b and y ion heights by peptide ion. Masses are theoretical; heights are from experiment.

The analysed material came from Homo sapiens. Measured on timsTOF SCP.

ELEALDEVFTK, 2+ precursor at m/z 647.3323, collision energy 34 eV
    243.1339, 42% b2
    248.1605, 45% y2
    372.1765, 66% b3
    395.2289, 38% y3
    443.2137, 25% b4
    494.2973, 49% y4
    556.2977, 25% b5
    623.3399, 42% y5
    738.3668, 100% y6
    800.3672, 21% b7
    851.4509, 67% y7
    922.4880, 56% y8
    1051.5306, 33% y9

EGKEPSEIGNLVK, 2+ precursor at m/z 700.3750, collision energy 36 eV
    315.1663, 84% b3
    444.2089, 100% b4
    530.3297, 45% y5
    956.5411, 40% y9
    1085.5837, 15% y10
    1154.5688, 36% b11

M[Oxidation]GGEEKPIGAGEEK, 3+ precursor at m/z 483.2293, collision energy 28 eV
    262.0856, 22% b3
    267.1319, 36% y5++
    276.1554, 32% y2
    391.1282, 18% b4
    400.7111, 32% y8++
    405.1980, 26% y3
    462.2195, 23% y4
    493.7342, 2% b10++
    520.1708, 16% b5
    529.2798, 20% y10++
    533.2566, 42% y5
    590.2780, 100% y6
    593.8011, 3% y11++
    622.3119, 19% y12++
    650.8226, 38% y13++
    651.2875, 13% b13++
    703.3621, 41% y7
    800.4149, 30% y8
    858.4026, 7% b8
    928.5098, 17% y9

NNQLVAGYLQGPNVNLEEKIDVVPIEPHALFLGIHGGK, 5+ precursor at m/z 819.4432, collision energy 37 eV
    341.2057, 73% y7++
    357.1517, 71% b3
    398.2146, 51% y4
    470.2358, 75% b4
    511.2987, 42% y5
    569.3042, 69% b5
    623.8564, 94% y12++
    640.3413, 46% b6
    681.4042, 32% y7
    697.3628, 100% b7
    793.4461, 41% y15++
    828.4727, 70% y8
    842.9803, 82% y16++
    860.4261, 78% b8
    892.5145, 36% y17++
    941.5567, 45% y9
    973.5101, 24% b9
    1012.5938, 45% y10
    1070.6176, 73% y20++
    1101.5687, 60% b10
    1135.1388, 85% y21++
    1205.1240, 62% b22++
    1246.7054, 6% y12
    1684.9534, 48% y16

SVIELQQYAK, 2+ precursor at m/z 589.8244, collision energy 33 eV
    300.1918, 52% b3
    381.2133, 55% y3
    429.2344, 63% b4
    509.2718, 30% y4
    637.3304, 76% y5
    670.3770, 27% b6
    750.4145, 86% y6
    798.4356, 48% b7
    879.4570, 100% y7
    992.5411, 49% y8
    1032.5360, 4% b9

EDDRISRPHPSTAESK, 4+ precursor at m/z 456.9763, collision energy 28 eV
    360.1821, 58% y7++
    363.1874, 66% y3
    436.7147, 72% b7++
    485.2411, 90% b8++
    535.2722, 59% y5
    553.7705, 97% b9++
    622.3043, 100% y6
    696.3367, 50% b12++
    716.3210, 38% b6
    719.3570, 16% y7
    969.4749, 33% b8

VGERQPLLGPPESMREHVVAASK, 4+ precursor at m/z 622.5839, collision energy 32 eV
    234.1448, 50% y2
    305.1819, 41% y3
    334.1797, 56% b6++
    376.2191, 38% y4
    390.7218, 61% b7++
    442.2408, 56% b4
    447.2638, 100% b8++
    475.2875, 30% y5
    475.7745, 67% b9++
    570.2994, 61% b5
    574.3559, 43% y6
    607.8192, 57% y11++
    637.3486, 4% b12++
    672.3405, 41% y12++
    711.4148, 32% y7
    720.8668, 63% y13++
    769.3932, 56% y14++
    780.4363, 79% b7
    797.9039, 61% y15++
    854.4460, 35% y16++
    893.5203, 24% b8
    950.5418, 40% b9

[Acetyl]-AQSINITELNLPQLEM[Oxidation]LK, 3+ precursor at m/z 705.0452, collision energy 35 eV
    242.1135, 86% b2
    407.2323, 40% y3
    442.2296, 18% b4
    536.2748, 69% y4
    556.2725, 72% b5
    649.3589, 72% y5
    669.3566, 100% b6
    770.4043, 48% b7
    777.4175, 62% y6
    779.4315, 76% y13++
    874.4703, 70% y7

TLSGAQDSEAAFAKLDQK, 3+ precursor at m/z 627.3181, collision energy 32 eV
    275.1714, 45% y2
    390.1983, 44% y3
    425.2451, 78% y7++
    430.2296, 77% b5
    503.2824, 41% y4
    558.2882, 69% b6
    604.3195, 64% y11++
    631.3774, 100% y5
    661.8329, 81% y12++
    673.3151, 20% b7
    702.4145, 56% y6
    761.3808, 66% y14++
    789.8915, 76% y15++
    833.4076, 73% y16++
    849.4829, 53% y7
    920.5200, 23% y8
    991.5571, 53% y9
    1120.5997, 37% y10
    1207.6317, 29% y11

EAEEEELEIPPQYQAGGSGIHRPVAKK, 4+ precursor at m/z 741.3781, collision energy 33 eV
    330.1296, 62% b3
    346.2449, 77% y3
    459.1722, 44% b4
    588.2148, 35% b5
    603.8569, 54% y12++
    639.3755, 61% y13++
    717.2574, 76% b6
    784.9364, 47% y15++
    830.3414, 51% b7
    848.9657, 80% y16++
    897.4921, 37% y17++
    946.0185, 100% y18++
    959.3840, 59% b8
    1072.4680, 61% b9